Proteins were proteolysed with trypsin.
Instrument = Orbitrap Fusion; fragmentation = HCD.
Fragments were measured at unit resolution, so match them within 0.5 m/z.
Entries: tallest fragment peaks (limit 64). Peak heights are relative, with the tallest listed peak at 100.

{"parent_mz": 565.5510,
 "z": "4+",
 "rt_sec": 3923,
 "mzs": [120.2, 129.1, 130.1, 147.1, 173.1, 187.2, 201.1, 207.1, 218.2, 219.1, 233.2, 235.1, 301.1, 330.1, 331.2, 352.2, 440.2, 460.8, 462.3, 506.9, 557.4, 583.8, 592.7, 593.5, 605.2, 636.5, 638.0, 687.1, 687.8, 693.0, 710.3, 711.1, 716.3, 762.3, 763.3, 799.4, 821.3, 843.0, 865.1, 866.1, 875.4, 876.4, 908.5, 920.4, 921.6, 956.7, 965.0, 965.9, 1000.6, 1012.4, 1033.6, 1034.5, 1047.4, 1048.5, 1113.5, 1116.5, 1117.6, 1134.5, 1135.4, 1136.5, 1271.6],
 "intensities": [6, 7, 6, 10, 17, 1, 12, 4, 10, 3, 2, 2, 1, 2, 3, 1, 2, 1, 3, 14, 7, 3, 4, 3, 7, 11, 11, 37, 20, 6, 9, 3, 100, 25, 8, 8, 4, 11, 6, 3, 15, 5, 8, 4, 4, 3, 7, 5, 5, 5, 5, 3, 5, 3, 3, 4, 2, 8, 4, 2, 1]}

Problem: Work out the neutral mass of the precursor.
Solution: From (m/z − 1.00728) × 4 we get 2258.175 Da.

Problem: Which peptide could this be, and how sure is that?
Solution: ISFVDRSEVLTHIGNEMLAK
Chance of being right: 0.99

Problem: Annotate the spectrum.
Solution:
  147.1 y1
  218.2 y2
  331.2 y3
  462.3 y4
  762.3 y7
  875.4 y8
  1012.4 y9
  506.9 y9²⁺
  1113.5 y10
  557.4 y10²⁺
  687.1 y18³⁺
  716.3 y19³⁺
  201.1 b2
  1033.6 b9
  693.0 b12²⁺
  965.0 b17²⁺
  129.1 y1-H2O
  173.1 a2
  710.3 y19-H2O³⁺ or y19-NH3³⁺
  763.3 y7+i
  876.4 y8+i
  1034.5 b9+i

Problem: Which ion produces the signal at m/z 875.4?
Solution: For m/z 875.4, the assignment is y8: the last 8 residues (IGNEMLAK), charge 1+.

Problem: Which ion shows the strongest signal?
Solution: The ion y19³⁺ gives the peak at m/z 716.3; it corresponds to the last 19 residues (SFVDRSEVLTHIGNEMLAK), charge 3+.

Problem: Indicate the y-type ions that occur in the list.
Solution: y1, y2, y3, y4, y7, y8, y9, y10, y18 and y19.

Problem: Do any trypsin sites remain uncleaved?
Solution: 1: after R6.